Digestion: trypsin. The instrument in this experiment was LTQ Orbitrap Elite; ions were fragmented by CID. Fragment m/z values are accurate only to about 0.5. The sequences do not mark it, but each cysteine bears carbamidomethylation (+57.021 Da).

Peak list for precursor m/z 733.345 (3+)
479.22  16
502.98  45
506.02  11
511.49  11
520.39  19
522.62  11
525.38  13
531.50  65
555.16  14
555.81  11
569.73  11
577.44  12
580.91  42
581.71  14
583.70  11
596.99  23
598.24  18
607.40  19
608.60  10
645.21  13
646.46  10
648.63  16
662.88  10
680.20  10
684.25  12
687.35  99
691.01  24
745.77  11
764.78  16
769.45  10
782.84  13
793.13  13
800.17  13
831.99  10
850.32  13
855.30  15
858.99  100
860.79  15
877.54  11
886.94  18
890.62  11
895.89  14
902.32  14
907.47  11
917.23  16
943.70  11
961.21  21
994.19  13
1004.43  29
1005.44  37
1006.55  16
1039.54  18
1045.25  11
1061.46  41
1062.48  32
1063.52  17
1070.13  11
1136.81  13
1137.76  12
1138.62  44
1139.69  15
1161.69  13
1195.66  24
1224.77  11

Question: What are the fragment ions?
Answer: 479.22 y3 | 502.98 y8 2+ | 531.50 y9 2+ | 580.91 y10 2+ | 607.40 y4 | 860.79 b16 2+ | 907.47 y7 or b8-H2O | 1004.43 y8 | 1061.46 y9 | 1062.48 y9 isotope

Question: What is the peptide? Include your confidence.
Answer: FSCKPGFTIVGPNSVQCYH
Conf.: near certain, 99%

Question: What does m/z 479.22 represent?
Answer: m/z 479.22 is y3: the last 3 residues (CYH), charge 1+.